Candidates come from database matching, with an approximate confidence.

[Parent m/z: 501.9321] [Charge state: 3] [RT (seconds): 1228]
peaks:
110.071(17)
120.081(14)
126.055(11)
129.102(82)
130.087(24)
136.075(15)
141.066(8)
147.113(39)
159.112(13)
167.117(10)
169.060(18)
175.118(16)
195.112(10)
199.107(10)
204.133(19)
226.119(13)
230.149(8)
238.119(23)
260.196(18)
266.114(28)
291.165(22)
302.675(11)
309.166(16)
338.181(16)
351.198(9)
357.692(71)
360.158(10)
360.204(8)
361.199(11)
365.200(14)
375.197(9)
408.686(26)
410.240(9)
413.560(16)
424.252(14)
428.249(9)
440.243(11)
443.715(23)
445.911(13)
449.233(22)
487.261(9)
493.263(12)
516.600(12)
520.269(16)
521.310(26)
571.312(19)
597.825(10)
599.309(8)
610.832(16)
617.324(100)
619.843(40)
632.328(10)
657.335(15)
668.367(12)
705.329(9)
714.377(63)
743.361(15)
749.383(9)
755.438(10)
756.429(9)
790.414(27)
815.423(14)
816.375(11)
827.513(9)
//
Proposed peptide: AN[Ammonia-loss]PPPTKTPPASASGK, leaning
Fragment assignments: y1-H2O+ (129.10); y1-NH3+ (130.09); a2+ (141.07); y1+ (147.11); internal PP-CO (167.12); b2+ (169.06); internal PP (195.11); internal PT (199.11); y2+ (204.13); internal TK (230.15); a3+ (238.12); b3+ (266.11); y3+ (291.17); y7++ (309.17); y8++ (357.69); y13+++ (413.56); internal PPTK (424.25); internal PTKT (428.25); y14+++ (445.91); y5+ (449.23); y6+ (520.27); internal PPPTK (521.31); y12++ (571.31); y7-H2O+ (599.31); y13-H2O++ (610.83); y7+ (617.32); y13++ (619.84); y14++ (668.37); y8+ (714.38); b8+ (790.41); y9+ (815.42)

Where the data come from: The material is from Mus musculus. The sample: strain: NRAS-mutated mouse melanoma cells; material: cultured melanoma cells; medium: HAM F-12 with 10% fetal bovine serum; extract: anti-ARAF immunoprecipitation, on-bead tryptic digest. Protein cleavage by trypsin. Note that the data were acquired on Q Exactive HF-X with HCD fragmentation.